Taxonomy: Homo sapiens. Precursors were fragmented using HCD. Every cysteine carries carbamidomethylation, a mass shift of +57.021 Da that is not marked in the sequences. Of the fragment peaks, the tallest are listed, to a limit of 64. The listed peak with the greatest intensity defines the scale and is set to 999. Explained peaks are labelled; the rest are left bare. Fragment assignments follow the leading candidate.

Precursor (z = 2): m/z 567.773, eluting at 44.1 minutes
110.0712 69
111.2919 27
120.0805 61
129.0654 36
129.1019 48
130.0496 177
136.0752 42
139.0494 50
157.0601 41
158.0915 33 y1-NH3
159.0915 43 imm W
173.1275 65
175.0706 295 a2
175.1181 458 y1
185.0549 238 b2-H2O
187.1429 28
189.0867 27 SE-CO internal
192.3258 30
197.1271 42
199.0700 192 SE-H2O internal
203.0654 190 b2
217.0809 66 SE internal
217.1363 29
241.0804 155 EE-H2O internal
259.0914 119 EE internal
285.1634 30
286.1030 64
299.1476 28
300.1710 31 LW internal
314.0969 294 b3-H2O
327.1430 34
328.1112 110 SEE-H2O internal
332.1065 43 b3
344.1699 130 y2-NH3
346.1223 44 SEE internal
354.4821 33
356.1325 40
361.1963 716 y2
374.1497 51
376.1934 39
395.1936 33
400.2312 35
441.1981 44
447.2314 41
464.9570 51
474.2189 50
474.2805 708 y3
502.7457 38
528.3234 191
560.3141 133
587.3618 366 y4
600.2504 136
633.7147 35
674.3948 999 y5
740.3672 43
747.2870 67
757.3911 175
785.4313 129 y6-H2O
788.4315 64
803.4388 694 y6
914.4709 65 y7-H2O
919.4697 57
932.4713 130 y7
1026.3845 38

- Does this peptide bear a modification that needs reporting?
  Negative.

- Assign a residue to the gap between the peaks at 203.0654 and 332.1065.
  gap=129.0411; residue=glutamate (E); residue mass=129.0426

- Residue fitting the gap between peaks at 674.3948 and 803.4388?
  A difference of 129.0440 is observed; it matches glutamate (E), residue mass 129.0426.

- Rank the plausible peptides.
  {"DSEESLLWR": "99%"}

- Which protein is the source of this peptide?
  MAM domain-containing protein 2 (MAMDC2, Q7Z304), residues 606 to 614.